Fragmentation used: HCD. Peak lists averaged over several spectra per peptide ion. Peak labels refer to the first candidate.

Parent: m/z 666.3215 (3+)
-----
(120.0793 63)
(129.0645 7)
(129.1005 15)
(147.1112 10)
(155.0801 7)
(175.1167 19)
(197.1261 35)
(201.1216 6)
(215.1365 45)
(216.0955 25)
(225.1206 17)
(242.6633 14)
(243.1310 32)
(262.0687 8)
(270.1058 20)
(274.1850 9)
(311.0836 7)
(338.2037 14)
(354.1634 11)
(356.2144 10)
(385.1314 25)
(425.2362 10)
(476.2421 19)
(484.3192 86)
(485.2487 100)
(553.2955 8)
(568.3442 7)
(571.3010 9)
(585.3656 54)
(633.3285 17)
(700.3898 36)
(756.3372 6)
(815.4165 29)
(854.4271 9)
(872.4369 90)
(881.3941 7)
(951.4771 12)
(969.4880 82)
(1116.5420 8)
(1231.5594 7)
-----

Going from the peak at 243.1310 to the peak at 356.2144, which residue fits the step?
The gap comes to 113.0834. The residue that fits is leucine or isoleucine (L/I), residue mass 113.0841.

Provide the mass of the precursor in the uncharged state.
Neutral mass = 3 × (m/z − 1.00728) = 1995.943 Da.

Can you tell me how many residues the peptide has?
Length: 17 residues.

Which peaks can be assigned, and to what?
y1 +R at 175.1167, y2 +V at 274.1850, y4 +PI at 484.3192, y4²⁺ at 242.6633, y5 +T at 585.3656, y6 +D at 700.3898, y7 +D at 815.4165, y8 +G at 872.4369, y9 +P at 969.4880, y9²⁺ at 485.2487, b2 +EL at 243.1310, b3 +L at 356.2144, b5 +SQ at 571.3010, y5-NH3 at 568.3442, y8-H2O at 854.4271, y9-H2O at 951.4771, y9-H2O²⁺ at 476.2421, b2-H2O at 225.1206, b3-H2O at 338.2037, b4-H2O at 425.2362, b5-H2O at 553.2955, a2 at 215.1365, internal PG at 155.0801, internal LS at 201.1216, internal SQ at 216.0955, internal PGD at 270.1058, internal Y(diox)D at 311.0836, internal PGDD at 385.1314, immonium F at 120.0793

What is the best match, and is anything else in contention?
* ELLSQY(diox)DFPGDDTPIVR: 0.99

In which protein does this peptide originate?
Elongation factor Tu 2 (tufB, P0CE48), residues 156 to 172; the same sequence is also encoded elsewhere (other genes: 1).

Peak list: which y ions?
y1, y2, y4, y5, y6, y7, y8 and y9.

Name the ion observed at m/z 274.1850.
m/z 274.1850 is y2: the last 2 residues (VR), charge 1+.

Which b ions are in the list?
b2, b3 and b5.